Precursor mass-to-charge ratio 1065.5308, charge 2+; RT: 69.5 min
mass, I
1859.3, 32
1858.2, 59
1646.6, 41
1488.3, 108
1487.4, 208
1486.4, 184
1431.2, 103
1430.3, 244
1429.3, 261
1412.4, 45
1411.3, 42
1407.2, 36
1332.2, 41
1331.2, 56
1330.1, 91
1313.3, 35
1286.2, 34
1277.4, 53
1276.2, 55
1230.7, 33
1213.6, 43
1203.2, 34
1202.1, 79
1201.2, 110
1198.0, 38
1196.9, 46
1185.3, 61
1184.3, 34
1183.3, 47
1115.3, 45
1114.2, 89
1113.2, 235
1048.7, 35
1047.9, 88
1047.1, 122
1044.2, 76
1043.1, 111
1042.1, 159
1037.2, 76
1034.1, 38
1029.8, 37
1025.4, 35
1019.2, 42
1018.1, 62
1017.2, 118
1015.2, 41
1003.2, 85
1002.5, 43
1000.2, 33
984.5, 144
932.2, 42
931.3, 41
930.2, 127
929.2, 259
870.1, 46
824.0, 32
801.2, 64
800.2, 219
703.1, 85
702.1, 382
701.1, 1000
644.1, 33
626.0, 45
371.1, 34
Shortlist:
- APDLSC(cam)PLYAIEVPSEVNR	99%
Elemental formula: C93H148N24O31S | Monoisotopic mass: 2129.0463 Da | Intensity explained: 67% | Bonds covered: 9 of 18 | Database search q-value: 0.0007 | Measured neutral mass: 2129.047 Da | Specificity: one end was not made by the enzyme | Stretches of unproven order: P2-S5, P7-L8, P14-R19
Ion assignments: 701.1: y6, 702.1: y6 M+1, 1429.3: b13, 929.2: y8, 1430.3: b13 M+1, 1113.2: y10, 800.2: y7, 1487.4: y13 M+1, 1486.4: y13, 1042.1: y9, 930.2: y8 M+1, 1017.2: b9, 1043.1: y9 M+1, 1201.2: b11, 1114.2: y10 M+1, 1202.1: b11 M+1, 801.2: y7 M+1, 1018.1: b9 M+1, 1276.2: y11, 1277.4: y11 M+1, 1183.3: b11-H2O, 626.0: b6-H2O, 1411.3: b13-H2O, 1646.6: y14, 1029.8: y18++, 1184.3: b11-H2O M+1, 644.1: b6

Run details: The proteins were cleaved with trypsin. Ion dissociation was performed by CID. Expect fragment mass errors of up to 0.5 m/z.